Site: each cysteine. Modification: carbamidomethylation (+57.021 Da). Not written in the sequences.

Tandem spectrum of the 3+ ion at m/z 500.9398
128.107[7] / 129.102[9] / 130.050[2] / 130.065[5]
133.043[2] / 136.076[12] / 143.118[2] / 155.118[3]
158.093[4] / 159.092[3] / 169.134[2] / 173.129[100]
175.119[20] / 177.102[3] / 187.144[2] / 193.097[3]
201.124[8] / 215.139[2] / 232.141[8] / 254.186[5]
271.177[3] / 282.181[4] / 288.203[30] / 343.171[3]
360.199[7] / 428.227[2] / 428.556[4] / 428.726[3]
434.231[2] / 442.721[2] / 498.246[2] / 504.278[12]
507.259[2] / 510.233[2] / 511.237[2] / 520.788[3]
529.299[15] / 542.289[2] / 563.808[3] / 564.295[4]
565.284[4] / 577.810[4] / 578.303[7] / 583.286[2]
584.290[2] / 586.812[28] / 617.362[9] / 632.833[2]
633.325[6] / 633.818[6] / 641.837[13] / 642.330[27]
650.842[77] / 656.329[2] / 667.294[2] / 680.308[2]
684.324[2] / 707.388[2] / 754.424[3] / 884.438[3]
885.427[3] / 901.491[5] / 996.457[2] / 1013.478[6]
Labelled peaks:
mz,ion
175.119,y1
288.203,y2
504.278,y4
617.362,y5
754.424,y6
901.491,y7
529.299,y8++
586.812,y9++
650.842,y10++
434.231,y10+++
707.388,y11++
201.124,b2
884.438,b7
442.721,b7++
158.093,y1-NH3
271.177,y2-NH3
520.788,y8-NH3++
577.810,y9-H2O++
578.303,y9-NH3++
641.837,y10-H2O++
642.330,y10-NH3++
583.286,b5-NH3
173.129,a2
Assignment: SIQDRFHLSEIR (confidence 99%)
Mods: none | Share of listed intensity explained: 72% | Backbone bonds with an ion: 10 of 11 | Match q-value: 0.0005 | Protein: Gamma-crystallin C (CRYGC, P07315) | Taxon: Homo sapiens | Measured neutral mass: 1499.798 Da

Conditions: The analysed material came from Homo sapiens. Sample details: material: lens fiber cells; extract: urea-insoluble fraction; lens region: cortex. The sample was digested using trypsin. Instrument: Q Exactive, HCD.